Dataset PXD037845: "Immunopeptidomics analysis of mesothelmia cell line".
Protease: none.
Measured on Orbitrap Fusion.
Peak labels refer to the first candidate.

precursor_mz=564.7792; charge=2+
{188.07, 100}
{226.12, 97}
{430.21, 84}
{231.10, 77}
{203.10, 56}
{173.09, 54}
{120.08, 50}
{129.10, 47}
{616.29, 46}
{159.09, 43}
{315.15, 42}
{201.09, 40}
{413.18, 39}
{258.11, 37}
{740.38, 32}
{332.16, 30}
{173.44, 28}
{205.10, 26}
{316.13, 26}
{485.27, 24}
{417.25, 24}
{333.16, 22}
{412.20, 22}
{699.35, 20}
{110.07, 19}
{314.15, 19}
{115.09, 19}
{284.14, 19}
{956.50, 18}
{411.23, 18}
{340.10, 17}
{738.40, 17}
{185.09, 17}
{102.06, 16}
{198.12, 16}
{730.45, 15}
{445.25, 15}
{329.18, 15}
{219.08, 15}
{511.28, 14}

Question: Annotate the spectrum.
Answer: 205.10: y1; 333.16: y2; 430.21: y3; 616.29: y4; 201.09: b2; 258.11: b3; 699.35: b7; 315.15: y2-18; 316.13: y2-17; 412.20: y3-18; 413.18: y3-17; 173.09: a2; 102.06: Imm-E; 159.09: Imm-W

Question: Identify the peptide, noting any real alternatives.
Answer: AEGVGVWPQW
How sure: 0.99

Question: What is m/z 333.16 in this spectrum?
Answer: The peak at m/z 333.16 is y2: the last 2 residues (QW), charge 1+.